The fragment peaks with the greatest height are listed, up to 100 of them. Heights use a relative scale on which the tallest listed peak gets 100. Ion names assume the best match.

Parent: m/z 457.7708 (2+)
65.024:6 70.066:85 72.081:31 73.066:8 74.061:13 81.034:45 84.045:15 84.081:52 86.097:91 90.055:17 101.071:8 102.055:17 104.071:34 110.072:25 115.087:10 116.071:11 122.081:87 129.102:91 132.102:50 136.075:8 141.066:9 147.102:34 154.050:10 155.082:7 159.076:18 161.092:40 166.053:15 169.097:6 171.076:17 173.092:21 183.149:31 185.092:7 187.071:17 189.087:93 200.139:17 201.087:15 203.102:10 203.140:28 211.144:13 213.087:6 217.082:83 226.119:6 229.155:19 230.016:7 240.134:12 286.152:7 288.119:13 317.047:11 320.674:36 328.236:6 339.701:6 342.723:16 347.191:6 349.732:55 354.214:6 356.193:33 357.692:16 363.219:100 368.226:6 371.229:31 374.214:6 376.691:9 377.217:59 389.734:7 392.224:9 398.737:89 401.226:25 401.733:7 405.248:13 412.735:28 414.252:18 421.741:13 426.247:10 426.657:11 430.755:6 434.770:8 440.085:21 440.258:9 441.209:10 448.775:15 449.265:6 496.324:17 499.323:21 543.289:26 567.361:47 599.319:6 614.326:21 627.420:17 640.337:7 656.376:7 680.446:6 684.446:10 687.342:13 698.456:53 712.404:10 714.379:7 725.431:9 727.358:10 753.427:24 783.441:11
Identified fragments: 132.102 y1, 203.140 y2, 371.229 y4, 499.323 y5, 627.420 y6, 698.456 y7, 349.732 y7++, 414.252 y8++, 217.082 b2, 288.119 b3, 712.404 b7, 783.441 b8, 392.224 b8++, 405.248 y8-H2O++, 189.087 a2, 240.134 internal PAA, 328.236 internal AKK, 70.066 Imm-P, 84.045 Imm-E-H2O, 84.081 Imm-K-NH3, 86.097 Imm-L/I, 102.055 Imm-E
Proposed sequence: SEAKKPAAL
Match probability: 99%
Mods: none
Formula: C40H71N11O13
Theoretical neutral mass: 913.5233 Da
Precursor mass error: +4.1 ppm
Intensity explained: 34%
Backbone bonds with an ion: 7 of 8
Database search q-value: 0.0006
Protein match: Microtubule-associated protein 1B (MAP1B, P46821)
Residues whose order the peaks leave open: P6-A7

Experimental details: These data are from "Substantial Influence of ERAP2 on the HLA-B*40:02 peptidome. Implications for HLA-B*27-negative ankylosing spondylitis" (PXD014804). Sample source (organism): Homo sapiens. No protease step here; the peptides were measured undigested. MS instrument: Q Exactive | fragmentation: HCD.